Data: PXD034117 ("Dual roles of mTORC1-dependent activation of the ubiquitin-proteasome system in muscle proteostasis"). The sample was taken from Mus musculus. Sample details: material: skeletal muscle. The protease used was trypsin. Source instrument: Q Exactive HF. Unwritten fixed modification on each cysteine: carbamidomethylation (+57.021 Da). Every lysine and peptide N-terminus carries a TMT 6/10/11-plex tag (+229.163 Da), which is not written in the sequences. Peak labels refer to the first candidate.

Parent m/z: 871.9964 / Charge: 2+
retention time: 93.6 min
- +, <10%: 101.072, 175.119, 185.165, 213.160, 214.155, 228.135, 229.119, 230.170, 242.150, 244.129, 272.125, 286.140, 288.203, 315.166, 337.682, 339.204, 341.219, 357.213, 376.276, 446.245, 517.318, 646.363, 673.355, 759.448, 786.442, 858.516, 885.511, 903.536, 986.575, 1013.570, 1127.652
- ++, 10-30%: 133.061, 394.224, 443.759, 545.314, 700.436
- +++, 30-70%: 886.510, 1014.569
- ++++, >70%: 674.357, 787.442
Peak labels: 787.442 b5, 674.357 b4, 1014.569 b7, 886.510 b6, 545.314 b3, 133.061 y1, 228.135 VQ internal, 230.170 intact tag, 101.072 Q immonium, 446.245 b2, 185.165 LV-CO internal, 286.140 IDG internal, 1127.652 b8, 759.448 a5, 213.160 LV internal, 272.125 y3-NH3, 646.363 a4, 214.155 QI-CO internal, 242.150 QI internal, 986.575 a7, 229.119 EV internal, 341.219 LVQ internal, 858.516 a6, 517.318 a3
Best match: SEVELVQIVIDGVN
Reliability: favoured
Runners-up: SEVELVQLVIDGVN (outside chance)
Precursor neutral mass: 1741.978 Da